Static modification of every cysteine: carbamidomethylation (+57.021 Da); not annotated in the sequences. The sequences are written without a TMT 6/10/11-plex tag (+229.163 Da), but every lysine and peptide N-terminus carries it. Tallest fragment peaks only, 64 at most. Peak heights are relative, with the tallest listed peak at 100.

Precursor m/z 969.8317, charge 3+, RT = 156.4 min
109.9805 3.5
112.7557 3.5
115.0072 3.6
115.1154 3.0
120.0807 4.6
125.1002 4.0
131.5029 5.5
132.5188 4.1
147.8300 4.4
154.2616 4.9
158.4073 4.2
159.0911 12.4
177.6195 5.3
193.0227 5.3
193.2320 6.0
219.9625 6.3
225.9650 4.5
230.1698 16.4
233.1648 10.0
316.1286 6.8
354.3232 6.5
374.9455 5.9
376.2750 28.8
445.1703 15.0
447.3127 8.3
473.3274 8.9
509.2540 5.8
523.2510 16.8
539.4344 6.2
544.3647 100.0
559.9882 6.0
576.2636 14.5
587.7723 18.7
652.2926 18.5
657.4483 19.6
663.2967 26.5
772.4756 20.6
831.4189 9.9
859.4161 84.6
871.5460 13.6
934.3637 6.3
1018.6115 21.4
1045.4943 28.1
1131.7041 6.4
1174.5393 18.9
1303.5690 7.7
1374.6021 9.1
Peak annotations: 376.2750 (y1), 447.3127 (y2), 544.3647 (y3), 657.4483 (y4), 772.4756 (y5), 871.5460 (y6), 1018.6115 (y7), 1131.7041 (y8), 576.2636 (b3), 663.2967 (b4), 859.4161 (b6), 1045.4943 (b7), 1174.5393 (b8), 1303.5690 (b9), 831.4189 (a6), 316.1286 (int WE), 445.1703 (int WEE), 120.0807 (imm(F)), 159.0911 (imm(W)), 230.1698 (cleaved tag)
Candidates:
1) CGESPVWEEASDSLLFVDIPAK | confident
Molecular formula: C125[13C]8H205N27[15N]2O41S | Monoisotopic mass: 2906.4778 Da | Mass error: -1.5 ppm | Explained intensity: 71% | Bonds covered: 14 of 21 | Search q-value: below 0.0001 | From protein: Regucalcin (RGN, A0ABI7W8U4) | Taxon: Felis catus | Neutral mass: 2906.473 Da | Residues whose order the peaks leave open: C1-E3, P5-V6, A10-L14

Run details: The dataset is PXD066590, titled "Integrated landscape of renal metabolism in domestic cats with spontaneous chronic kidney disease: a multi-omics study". Organism(s): Felis catus. The sample: material: kidney cortex. Protein digestion was performed with trypsin. The peptides were measured on Orbitrap Fusion Lumos.